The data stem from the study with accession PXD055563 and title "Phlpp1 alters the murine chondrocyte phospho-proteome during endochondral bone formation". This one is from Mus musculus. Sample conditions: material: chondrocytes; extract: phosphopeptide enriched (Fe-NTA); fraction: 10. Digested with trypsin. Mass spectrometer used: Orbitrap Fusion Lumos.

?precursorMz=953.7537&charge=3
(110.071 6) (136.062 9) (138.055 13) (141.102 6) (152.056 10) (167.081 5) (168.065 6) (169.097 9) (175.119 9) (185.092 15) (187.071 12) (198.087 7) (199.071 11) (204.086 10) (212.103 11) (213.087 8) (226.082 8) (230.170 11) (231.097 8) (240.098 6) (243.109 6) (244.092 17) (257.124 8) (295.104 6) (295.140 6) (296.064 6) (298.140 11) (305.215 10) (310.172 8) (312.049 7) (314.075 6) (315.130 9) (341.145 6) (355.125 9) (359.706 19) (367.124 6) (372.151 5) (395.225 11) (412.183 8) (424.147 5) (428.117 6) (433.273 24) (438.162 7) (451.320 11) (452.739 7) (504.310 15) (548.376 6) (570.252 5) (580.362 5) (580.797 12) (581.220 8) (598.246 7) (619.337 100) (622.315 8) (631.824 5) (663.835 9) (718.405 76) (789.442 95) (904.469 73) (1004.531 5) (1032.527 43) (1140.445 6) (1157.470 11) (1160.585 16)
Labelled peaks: {"int. PA-CO": 141.10, "int. PA": 169.10, "int. AD": 187.07, "int. TE-H2O": 213.09, "int. TE": 231.10, "int. NQ": 243.11, "int. DQ": 244.09, "int. QQ": 257.12, "y2-H2O": 296.06, "int. PAE": 298.14, "tag ion": 305.22, "y2": 314.08, "int. ADQ": 315.13, "int. DQQ": 372.15, "int. PAEN": 412.18, "y3": 428.12, "b1": 433.27, "b2": 504.31, "int. PAENGE": 598.25, "b3": 619.34, "b4": 718.41, "b5": 789.44, "b6": 904.47, "a7": 1004.53, "b7": 1032.53, "y11-H3PO4": 1157.47, "b8": 1160.59}
Possible peptides:
- [TMTpro]-QADVADQQTTELPAENGETENQS[Phospho], 95%
Modified residues: a TMTpro tag on the N-terminus and phosphorylation on S23; Formula: C106[13C]7H181N30[15N]2O52P; Calculated mass: 2858.2416 Da; Share of listed intensity explained: 66%; Bond coverage: 10 of 22; Protein match: Non-histone chromosomal protein HMG-14 (Hmgn1, P18608); Location: 62-84; Taxon: Mus musculus; Termini: one end was not made by the enzyme; Order not fixed by the main ion series: T9-E20, Q22-S23